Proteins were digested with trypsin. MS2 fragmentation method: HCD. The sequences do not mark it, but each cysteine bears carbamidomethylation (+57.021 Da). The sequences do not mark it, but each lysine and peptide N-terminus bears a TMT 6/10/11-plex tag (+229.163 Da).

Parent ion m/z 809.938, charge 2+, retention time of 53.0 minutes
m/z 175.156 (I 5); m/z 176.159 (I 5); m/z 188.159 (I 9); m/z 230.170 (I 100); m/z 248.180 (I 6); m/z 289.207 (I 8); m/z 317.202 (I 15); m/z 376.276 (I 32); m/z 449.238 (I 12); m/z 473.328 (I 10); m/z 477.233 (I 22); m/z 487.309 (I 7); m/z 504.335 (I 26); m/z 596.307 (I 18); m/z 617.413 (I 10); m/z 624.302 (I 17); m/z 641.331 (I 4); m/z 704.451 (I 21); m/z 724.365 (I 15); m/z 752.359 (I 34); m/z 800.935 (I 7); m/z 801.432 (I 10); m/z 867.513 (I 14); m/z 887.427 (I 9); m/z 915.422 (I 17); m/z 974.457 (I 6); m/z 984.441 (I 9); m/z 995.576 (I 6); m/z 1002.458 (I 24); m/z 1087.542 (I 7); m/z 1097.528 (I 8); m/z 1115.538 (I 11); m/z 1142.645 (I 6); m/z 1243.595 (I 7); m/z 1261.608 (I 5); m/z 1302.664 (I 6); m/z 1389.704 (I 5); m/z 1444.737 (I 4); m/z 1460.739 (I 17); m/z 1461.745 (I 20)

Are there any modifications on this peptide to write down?
No modification to report.

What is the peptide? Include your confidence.
SCFQYSIQK (confident)

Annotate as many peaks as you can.
* 230.170 = whole tag
* 289.207 = a1
* 317.202 = b1
* 376.276 = y1
* 449.238 = a2
* 477.233 = b2
* 487.309 = y2-NH3
* 504.335 = y2
* 596.307 = a3
* 617.413 = y3
* 624.302 = b3
* 704.451 = y4
* 724.365 = a4
* 752.359 = b4
* 800.935 = parent-H2O^2
* 801.432 = parent-H2O^2 iso1
* 867.513 = y5
* 887.427 = a5
* 915.422 = b5
* 974.457 = a6
* 984.441 = b6-H2O
* 995.576 = y6
* 1002.458 = b6
* 1087.542 = a7
* 1097.528 = b7-H2O
* 1115.538 = b7
* 1142.645 = y7
* 1243.595 = b8
* 1302.664 = y8

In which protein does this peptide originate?
Isocitrate dehydrogenase [NADP], mitochondrial (Idh2, P54071, Mus musculus), residues 234 to 242.

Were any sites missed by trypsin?
It has none.

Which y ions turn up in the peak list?
y1, y2, y3, y4, y5, y6, y7 and y8.